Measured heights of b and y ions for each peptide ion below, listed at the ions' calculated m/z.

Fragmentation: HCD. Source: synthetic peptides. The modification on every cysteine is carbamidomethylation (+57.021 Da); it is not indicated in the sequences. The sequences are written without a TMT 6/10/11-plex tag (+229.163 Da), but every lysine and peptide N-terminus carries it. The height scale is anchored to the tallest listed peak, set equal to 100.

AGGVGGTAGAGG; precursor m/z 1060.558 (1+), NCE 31
301.207 30 b1
358.229 19 b2
415.250 34 b3
514.319 100 b4
571.340 45 b5
628.362 57 b6
729.409 82 b7
800.446 79 b8
857.468 70 b9
928.505 91 b10
985.526 34 b11

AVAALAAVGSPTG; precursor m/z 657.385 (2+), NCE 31
177.087 6 y2
274.140 100 y3
301.207 5 b1
361.172 9 y4
400.276 4 b2
418.193 3 y5
471.313 6 b3
517.262 3 y6
542.350 17 b4
655.434 31 b5
726.471 45 b6
797.508 65 b7
896.577 31 b8
953.598 18 b9
1040.630 21 b10

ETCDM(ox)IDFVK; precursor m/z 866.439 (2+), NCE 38
359.213 64 b1
376.276 100 y1
460.260 21 b2
475.344 27 y2
620.291 10 b3
622.413 71 y3
735.318 70 b4
737.440 21 y4
850.524 8 y5
882.353 4 b5
1110.464 4 b7
1257.533 2 b8
1356.601 1 b9

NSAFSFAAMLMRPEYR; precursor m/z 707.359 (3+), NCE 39
175.119 57 y1
338.182 100 y2
344.213 17 b1
431.245 7 b2
502.282 26 b3
564.278 36 y4
649.351 20 b4
736.383 45 b5
778.899 10 b12^2
845.416 9 y14^2
883.451 21 b6
888.932 13 y15^2
891.947 35 b14^2
954.488 12 b7
973.479 10 b15^2
1025.525 20 b8
1156.566 7 b9

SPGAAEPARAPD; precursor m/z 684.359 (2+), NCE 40
231.098 49 y2
302.135 10 y3
317.202 100 b1
414.255 1 b2
458.236 6 y4
471.276 8 b3
526.262 3 y11^2
529.273 2 y5
533.796 42 b9^2
542.314 20 b4
569.314 6 b10^2
613.351 27 b5
617.841 4 b11^2
626.326 71 y6
742.393 59 b6
755.368 5 y7
826.405 8 y8
839.446 2 b7
897.442 5 y9
910.483 6 b8
954.464 12 y10
1051.517 52 y11

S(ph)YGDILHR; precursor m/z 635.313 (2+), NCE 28
175.119 75 y1
312.178 16 y2
397.169 29 b1
425.262 13 y3
538.346 100 y4
548.257 3 b7^2
710.394 9 y6
732.280 49 b4
845.364 8 b5
873.458 22 y7
958.448 10 b6
1095.507 12 b7

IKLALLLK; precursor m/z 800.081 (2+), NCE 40
343.254 36 b1
376.276 89 y1
442.820 19 b4^2
489.360 64 y2
499.362 29 b5^2
555.904 20 b6^2
602.444 41 y3
612.446 5 b7^2
628.957 21 y7^2
700.512 100 b2
715.528 28 y4
786.565 40 y5
813.596 59 b3
884.633 82 b4
899.649 30 y6
997.717 88 b5
1110.802 80 b6
1223.885 36 b7
1256.907 24 y7

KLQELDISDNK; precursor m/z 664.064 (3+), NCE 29
294.218 4 b1^2
350.760 4 b2^2
376.276 5 y1
414.789 11 b3^2
479.310 26 b4^2
490.319 28 y2
535.852 19 b5^2
587.428 2 b1
593.366 100 b6^2
605.346 11 y3
649.908 34 b7^2
692.378 35 y4
693.424 15 b8^2
700.512 1 b2
750.937 30 b9^2
805.462 21 y5
807.959 3 b10^2
920.489 9 y6
957.613 2 b4
1033.573 5 y7
1162.615 3 y8
1185.724 3 b6
1290.674 1 y9

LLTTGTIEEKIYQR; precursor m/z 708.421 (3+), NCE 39
175.119 70 y1
303.178 13 y2
343.254 100 b1
456.338 50 b2
466.241 20 y3
468.795 33 y5^2
533.316 39 y6^2
557.386 28 b3
579.325 13 y4
597.838 7 y7^2
654.380 10 y8^2
658.434 14 b4
704.904 7 y9^2
715.455 24 b5
733.414 15 y10^2
772.969 42 b10^2
783.938 19 y11^2
816.503 37 b6
829.511 18 b11^2
834.462 34 y12^2
891.004 37 y13^2
911.042 9 b12^2
929.587 8 b7
936.583 8 y5
975.072 23 b13^2
1058.630 9 b8
1065.625 8 y6
1187.672 6 b9
1194.668 7 y7
1307.752 3 y8
1408.800 2 y9
1465.821 4 y10

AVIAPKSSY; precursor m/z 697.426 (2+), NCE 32
301.207 49 b1
400.276 65 b2
513.360 56 b3
519.857 16 b6^2
563.373 11 b7^2
584.397 64 b4
606.889 13 b8^2
681.450 1 b5
713.403 6 y4
810.456 100 y5
881.493 50 y6
994.577 28 y7
1093.646 18 y8

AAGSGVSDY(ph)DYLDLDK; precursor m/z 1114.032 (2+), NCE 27
301.207 26 b1
372.244 23 b2
376.276 100 y1
429.266 9 b3
491.303 16 y2
516.298 13 b4
573.319 9 b5
604.387 52 y3
672.388 31 b6
719.414 15 y4
759.420 6 b7
832.498 6 y5
874.447 26 b8
963.932 4 y15^2
995.561 30 y6
1110.588 5 y7
1232.503 22 b10
1353.618 13 y8
1395.567 4 b11
1468.645 3 y9
1508.651 6 b12
1555.677 11 y10
1623.678 15 b13
1711.766 5 y12
1736.762 4 b14
1851.789 14 b15
1855.820 3 y14
1926.857 5 y15

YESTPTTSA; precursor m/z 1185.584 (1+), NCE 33
278.135 3 y3
393.234 26 b1
476.235 17 y5
522.276 49 b2
577.283 3 y6
609.308 53 b3
710.356 100 b4
807.409 1 b5
908.456 14 b6
1009.504 11 b7
1096.536 7 b8